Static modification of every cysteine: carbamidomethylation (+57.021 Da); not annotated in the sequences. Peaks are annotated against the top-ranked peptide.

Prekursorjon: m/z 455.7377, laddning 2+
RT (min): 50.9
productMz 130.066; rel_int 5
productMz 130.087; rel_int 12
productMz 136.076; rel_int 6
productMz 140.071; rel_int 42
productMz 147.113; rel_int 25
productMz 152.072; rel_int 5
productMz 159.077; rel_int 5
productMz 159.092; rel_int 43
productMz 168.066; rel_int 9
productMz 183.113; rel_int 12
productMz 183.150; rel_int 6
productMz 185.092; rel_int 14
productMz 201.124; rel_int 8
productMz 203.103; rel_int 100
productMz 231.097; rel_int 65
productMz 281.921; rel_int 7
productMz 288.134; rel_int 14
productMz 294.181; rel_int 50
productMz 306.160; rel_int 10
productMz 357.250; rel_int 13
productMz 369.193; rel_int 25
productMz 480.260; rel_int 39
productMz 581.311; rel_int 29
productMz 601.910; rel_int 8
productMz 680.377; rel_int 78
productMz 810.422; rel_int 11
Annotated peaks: 147.11 -> y1+ +K, 294.18 -> y2+ +F, 480.26 -> y3+ +W, 581.31 -> y4+ +T, 680.38 -> y5+ +V, 231.10 -> b2+ +TE, 130.09 -> y1-NH3+, 203.10 -> a2+, 183.11 -> internal-VT-H2O, 201.12 -> internal-VT, 288.13 -> internal-TW, 159.09 -> W immonium
Best match: TEVTWFK
Conf.: very high, 99%
Mods: none; Formula: C44H63N9O12; Monoisotopic mass: 909.4596 Da; Matched intensity: 74%; Cleavages seen: 5 of 6; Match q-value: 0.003; Precursor neutral mass: 909.461 Da; Cleavage: one end was not made by the enzyme

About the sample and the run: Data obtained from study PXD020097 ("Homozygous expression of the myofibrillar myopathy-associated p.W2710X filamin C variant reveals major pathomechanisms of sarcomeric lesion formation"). The sample analysed here came from Mus musculus. Experimental condition: material: soleus muscle fiber sarcoplasm, laser-microdissected; extract: tryptic digest. The protease here was trypsin. The mass spectrometer used for acquisition was Q Exactive.